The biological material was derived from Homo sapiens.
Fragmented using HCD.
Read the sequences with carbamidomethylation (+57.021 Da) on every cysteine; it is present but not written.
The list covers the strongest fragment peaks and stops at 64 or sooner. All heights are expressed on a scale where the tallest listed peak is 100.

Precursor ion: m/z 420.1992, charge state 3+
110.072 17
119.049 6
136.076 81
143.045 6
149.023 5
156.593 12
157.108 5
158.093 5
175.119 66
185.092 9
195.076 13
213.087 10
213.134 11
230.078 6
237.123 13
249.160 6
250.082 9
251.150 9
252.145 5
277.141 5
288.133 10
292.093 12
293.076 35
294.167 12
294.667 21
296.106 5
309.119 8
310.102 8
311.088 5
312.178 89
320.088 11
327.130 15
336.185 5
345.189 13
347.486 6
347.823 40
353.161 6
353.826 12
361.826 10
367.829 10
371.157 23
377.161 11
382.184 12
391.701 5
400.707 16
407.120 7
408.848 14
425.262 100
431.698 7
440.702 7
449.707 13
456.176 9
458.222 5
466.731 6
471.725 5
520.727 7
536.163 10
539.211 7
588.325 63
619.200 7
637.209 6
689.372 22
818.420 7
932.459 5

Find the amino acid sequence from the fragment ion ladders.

The uncharged mass of the precursor at m/z 420.1992 (3+) is 1257.576 Da.

y ions: C-terminus first, starting mass water plus a proton (19.018):
y1 175.119: +156.101 = R
y2 312.178: +137.059 = H
y3 425.262: +113.084 = L/I
y4 588.325: +163.063 = Y
y5 689.372: +101.047 = T
y6 818.420: +129.048 = E
y7 932.459: +114.039 = N
Gap from the last y ion to MH+: 326.12 = a gap consistent with Y + Y

What the steps support is <gap 326.12>NETYLHR; they leave the rest open. I and L are not distinguished.

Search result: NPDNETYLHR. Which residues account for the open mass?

326.12: NPD, 326.123 by calculation
Total: 1257.574 Da calculated, 1257.576 Da from the precursor.

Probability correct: 99%
Fragment annotation:
110.072	H immonium
136.076	Y immonium
156.593	y2++
157.108	y1-H2O
158.093	y1-NH3
175.119	y1
185.092	internal PD-CO
195.076	b2-NH3
213.087	internal PD
213.134	y3++
230.078	internal DN
251.150	internal LH
294.167	y2-H2O
294.667	y4++
309.119	b3-H2O
310.102	b3-NH3
312.178	y2
327.130	b3
336.185	y5-H2O++
345.189	y5++
382.184	y9+++
400.707	y6-H2O++
425.262	y3
456.176	internal PDNE
458.222	y7-NH3++
466.731	y7++
588.325	y4
689.372	y5
818.420	y6
932.459	y7